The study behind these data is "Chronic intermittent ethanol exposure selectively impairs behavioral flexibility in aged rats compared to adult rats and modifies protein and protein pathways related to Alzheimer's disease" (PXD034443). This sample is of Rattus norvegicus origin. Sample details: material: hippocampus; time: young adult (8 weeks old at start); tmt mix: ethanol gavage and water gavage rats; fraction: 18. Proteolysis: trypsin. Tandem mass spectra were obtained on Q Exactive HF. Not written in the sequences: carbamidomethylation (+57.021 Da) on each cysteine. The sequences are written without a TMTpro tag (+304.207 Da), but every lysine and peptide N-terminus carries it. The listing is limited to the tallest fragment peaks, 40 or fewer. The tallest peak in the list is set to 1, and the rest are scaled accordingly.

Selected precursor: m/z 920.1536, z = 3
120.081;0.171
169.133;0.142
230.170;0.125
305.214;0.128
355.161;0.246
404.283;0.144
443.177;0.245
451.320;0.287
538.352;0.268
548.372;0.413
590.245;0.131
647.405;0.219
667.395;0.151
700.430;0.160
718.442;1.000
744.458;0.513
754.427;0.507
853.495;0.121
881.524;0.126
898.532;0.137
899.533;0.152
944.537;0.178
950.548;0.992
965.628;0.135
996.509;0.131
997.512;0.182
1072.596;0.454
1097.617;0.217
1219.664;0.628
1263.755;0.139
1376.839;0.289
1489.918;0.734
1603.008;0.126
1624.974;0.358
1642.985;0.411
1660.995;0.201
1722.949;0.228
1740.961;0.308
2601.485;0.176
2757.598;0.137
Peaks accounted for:
  451.320 y1 +K
  538.352 y2 +S
  667.395 y3 +E
  754.427 y4 +S
  853.495 y5 +V
  950.548 y6 +P
  1097.617 y7 +F
  647.405 b3 +LQT
  718.442 b4 +A
  944.537 b6 +PE
  1072.596 b7 +Q
  1219.664 b8 +F
  700.430 b4-H2O
  355.161 PEQ internal
  443.177 PSEE internal
  590.245 PSEEF internal
  120.081 Imm-F
  305.214 tag ion
Top candidate: LQTAPEQFPSEEFPVSESK (high)
Mods: only the fixed ones
Elemental formula: C112[13C]14H194N24[15N]4O40
Theoretical neutral mass: 2757.4358 Da
Share of listed intensity explained: 53%
Bond coverage: 12 of 18
Neutral mass: 2757.439 Da
Termini: one end was not made by the enzyme
Stretches of unproven order: L1-T3, P5-E6, P9-E12